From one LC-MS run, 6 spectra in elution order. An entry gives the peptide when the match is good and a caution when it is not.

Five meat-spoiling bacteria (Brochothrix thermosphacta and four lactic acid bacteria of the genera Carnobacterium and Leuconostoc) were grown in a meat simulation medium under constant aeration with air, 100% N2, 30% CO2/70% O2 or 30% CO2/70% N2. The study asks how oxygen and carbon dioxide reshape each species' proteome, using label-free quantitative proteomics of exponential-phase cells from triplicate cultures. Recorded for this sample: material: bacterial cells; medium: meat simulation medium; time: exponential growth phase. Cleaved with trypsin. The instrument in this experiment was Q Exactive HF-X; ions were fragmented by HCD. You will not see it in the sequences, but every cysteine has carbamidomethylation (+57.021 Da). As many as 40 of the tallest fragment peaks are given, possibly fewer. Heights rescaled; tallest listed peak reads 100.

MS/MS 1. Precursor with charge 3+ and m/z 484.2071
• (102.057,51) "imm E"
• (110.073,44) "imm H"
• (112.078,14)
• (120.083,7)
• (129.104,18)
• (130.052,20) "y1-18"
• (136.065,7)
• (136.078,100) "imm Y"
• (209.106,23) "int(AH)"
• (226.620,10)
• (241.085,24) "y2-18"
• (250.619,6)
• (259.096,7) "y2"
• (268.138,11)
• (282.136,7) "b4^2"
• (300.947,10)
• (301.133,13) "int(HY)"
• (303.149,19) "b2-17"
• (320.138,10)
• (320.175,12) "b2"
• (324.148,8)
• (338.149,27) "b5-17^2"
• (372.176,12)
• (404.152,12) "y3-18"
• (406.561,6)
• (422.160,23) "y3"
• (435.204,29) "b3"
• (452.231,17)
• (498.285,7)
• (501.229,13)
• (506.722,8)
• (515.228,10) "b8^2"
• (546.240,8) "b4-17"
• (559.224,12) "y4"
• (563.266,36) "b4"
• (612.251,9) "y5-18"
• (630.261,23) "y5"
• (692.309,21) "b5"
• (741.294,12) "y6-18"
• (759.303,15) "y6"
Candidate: YRDQEEAHYQ(-nh3)E (70%); alternatively something else (30%)

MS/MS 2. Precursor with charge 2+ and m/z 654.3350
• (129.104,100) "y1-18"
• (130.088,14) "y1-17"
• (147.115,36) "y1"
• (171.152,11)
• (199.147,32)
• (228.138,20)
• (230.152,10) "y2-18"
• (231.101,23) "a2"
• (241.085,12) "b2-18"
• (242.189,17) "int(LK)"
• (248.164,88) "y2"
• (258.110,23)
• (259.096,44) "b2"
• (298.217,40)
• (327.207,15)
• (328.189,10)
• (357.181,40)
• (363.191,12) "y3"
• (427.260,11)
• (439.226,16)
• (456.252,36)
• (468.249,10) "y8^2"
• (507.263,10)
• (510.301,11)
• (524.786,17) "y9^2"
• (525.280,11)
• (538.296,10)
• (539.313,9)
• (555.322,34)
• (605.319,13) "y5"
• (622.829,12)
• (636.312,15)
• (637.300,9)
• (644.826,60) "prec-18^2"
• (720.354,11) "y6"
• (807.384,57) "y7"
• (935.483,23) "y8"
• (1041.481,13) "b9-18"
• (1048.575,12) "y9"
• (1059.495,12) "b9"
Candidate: EELKSDLEDTK at M+1 (99%)
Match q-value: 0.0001

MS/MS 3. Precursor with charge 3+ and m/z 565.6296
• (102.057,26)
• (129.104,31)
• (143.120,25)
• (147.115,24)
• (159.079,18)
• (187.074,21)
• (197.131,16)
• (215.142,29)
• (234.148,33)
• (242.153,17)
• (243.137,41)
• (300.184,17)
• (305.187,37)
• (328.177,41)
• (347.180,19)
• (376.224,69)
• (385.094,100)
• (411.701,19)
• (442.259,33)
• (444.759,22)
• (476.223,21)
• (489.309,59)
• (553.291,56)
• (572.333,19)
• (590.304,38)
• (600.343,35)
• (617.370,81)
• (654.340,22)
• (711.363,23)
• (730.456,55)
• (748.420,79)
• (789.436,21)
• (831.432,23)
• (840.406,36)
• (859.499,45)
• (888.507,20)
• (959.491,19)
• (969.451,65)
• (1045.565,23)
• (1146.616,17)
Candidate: unassigned

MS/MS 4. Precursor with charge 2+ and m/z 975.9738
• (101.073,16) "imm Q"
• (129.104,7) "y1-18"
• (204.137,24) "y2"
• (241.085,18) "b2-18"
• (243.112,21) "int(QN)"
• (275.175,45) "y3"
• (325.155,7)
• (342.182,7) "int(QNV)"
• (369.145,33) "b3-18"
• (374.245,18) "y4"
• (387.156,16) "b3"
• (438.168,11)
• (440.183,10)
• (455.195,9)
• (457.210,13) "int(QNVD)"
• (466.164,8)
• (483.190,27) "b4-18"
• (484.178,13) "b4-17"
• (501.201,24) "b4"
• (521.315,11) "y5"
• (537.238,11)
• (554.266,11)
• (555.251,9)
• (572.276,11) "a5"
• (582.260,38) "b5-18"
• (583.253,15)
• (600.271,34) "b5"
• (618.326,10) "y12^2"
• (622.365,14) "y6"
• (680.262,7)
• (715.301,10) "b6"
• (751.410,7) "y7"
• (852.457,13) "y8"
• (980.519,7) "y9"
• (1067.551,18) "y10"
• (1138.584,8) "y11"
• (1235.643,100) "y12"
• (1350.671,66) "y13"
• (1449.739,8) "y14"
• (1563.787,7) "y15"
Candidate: EEQNVDPASQTETFVAGK at M+1 (99%)
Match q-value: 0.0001; From protein: Glucose-6-phosphate 1-dehydrogenase (zwf, A0A2R8A1H6)

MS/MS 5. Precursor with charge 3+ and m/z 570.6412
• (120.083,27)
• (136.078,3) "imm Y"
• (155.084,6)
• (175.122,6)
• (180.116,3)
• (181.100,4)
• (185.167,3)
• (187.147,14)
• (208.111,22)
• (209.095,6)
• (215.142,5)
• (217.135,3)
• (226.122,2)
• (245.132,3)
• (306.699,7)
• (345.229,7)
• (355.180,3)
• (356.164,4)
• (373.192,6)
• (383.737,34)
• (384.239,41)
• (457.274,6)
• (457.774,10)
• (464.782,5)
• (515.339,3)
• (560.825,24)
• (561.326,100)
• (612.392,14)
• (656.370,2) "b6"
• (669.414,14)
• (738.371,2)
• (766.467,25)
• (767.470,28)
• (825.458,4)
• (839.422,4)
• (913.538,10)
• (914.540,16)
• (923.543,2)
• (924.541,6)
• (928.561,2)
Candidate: KLVEGEVEYLCELK at M+1 (15%); alternatively KLVEGEVEYICELK at M+1 (15%); alternatively something else (70%)
I/L variants: identical fragment masses.

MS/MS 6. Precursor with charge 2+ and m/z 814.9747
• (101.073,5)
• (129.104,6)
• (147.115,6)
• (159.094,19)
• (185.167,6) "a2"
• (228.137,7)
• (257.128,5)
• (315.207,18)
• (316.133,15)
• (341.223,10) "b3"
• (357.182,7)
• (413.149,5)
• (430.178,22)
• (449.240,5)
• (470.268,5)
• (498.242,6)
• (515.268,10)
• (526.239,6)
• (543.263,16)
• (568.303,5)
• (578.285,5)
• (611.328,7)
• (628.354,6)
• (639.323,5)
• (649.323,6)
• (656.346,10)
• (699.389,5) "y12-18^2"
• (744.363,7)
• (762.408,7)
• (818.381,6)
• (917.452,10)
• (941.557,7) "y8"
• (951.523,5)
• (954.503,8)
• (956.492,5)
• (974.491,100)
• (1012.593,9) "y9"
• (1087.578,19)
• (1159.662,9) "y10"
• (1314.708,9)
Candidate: IVQQFATDINPLIR at M+1 (70%); alternatively something else (30%)